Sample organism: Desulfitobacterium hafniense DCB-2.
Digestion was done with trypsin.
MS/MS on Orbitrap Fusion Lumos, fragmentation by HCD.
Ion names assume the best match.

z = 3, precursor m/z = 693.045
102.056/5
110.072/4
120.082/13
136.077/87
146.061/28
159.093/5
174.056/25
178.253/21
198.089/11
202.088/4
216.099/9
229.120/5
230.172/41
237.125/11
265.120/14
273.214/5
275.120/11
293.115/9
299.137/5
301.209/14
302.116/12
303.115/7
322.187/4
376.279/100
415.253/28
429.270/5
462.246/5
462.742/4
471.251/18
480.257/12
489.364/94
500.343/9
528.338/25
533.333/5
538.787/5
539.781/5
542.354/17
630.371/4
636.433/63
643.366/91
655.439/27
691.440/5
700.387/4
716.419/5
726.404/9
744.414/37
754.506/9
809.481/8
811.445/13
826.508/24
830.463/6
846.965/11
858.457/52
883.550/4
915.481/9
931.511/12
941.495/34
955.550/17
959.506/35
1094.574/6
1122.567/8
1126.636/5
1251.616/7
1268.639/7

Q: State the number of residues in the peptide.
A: Its length is 13 residues.

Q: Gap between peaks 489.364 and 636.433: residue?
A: The spacing comes out at 147.069. That corresponds to phenylalanine (F), residue mass 147.068.

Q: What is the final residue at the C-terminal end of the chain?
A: Lysine, symbol K.

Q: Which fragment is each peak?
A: y1 +K[TMT6plex] = 376.279, y2 +I = 489.364, y3 +F = 636.433, y4 +W[Trp->Kynurenin] = 826.508, y5 +E = 955.550, b1 +[TMT6plex]-A = 301.209, b2 +N = 415.253, b3 +L = 528.338, b4 +D = 643.366, b5 +T = 744.414, b6 +N = 858.457, b7 +T = 959.506, b8 +Y = 1122.567, b9 +E = 1251.616, y4-NH3 = 809.481, b5-H2O = 726.404, b7-H2O = 941.495, a1 = 273.214, a3 = 500.343, a5 = 716.419, a6 = 830.463, a7 = 931.511, a8 = 1094.574, int TN-H2O = 198.089, int TN = 216.099, int LD = 229.120, int TY-CO = 237.125, int TY = 265.120, int YE = 293.115, Imm-E = 102.056, Imm-F = 120.082, Imm-Y = 136.077, Imm-W = 159.093, tag ion = 230.172

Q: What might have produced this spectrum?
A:
- [TMT6plex]-ANLDTNTYEW[Trp->Kynurenin]FIK[TMT6plex] (very likely)

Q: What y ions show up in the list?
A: y1, y2, y3, y4 and y5.

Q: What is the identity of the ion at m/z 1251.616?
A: m/z 1251.616, ion b9, the first 9 residues (ANLDTNTYE), charge 1+.

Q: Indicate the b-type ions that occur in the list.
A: b1, b2, b3, b4, b5, b6, b7, b8 and b9.